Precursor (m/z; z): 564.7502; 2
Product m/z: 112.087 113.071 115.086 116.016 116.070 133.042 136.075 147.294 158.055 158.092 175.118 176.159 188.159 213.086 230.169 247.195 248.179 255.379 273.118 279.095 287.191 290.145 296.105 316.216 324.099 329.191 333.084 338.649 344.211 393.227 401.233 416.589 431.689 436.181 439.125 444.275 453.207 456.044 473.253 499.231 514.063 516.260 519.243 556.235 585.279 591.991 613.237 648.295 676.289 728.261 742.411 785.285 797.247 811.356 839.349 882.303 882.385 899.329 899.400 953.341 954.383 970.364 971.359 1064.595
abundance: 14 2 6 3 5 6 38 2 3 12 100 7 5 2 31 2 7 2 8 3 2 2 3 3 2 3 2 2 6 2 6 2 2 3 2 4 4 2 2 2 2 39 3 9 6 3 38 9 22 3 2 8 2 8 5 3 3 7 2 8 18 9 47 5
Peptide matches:
  (tmt)-NGDC(cam)YDR - 99%
Elemental formula: C42[13C]4H70N13[15N]O17S
Calculated mass: 1127.4869 Da
Error: -0.9 ppm
Share of listed intensity explained: 71%
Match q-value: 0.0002
Neutral mass: 1127.486 Da
Marked peaks:
- 112.087: imm R-17
- 133.042: imm C(cam)
- 136.075: imm Y
- 158.092: y1-17
- 175.118: y1
- 230.169: intact tag
- 273.118: y2-17
- 279.095: internal YD
- 290.145: y2
- 296.105: internal C(cam)Y-28
- 316.216: a1
- 324.099: internal C(cam)Y
- 333.084: internal GDC(cam)
- 344.211: b1
- 401.233: b2
- 436.181: y3-17
- 439.125: internal DC(cam)Y
- 453.207: y3
- 499.231: b3-17
- 516.260: b3
- 556.235: prec-17^2+
- 613.237: y4
- 648.295: a4
- 676.289: b4
- 728.261: y5
- 785.285: y6
- 811.356: a5
- 839.349: b5
- 954.383: b6

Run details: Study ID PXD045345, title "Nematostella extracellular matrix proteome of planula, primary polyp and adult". Species: Nematostella vectensis. Experimental condition: material: decellularized mesoglea (extracellular matrix). The proteins were cleaved with trypsin. Data were collected on Q Exactive.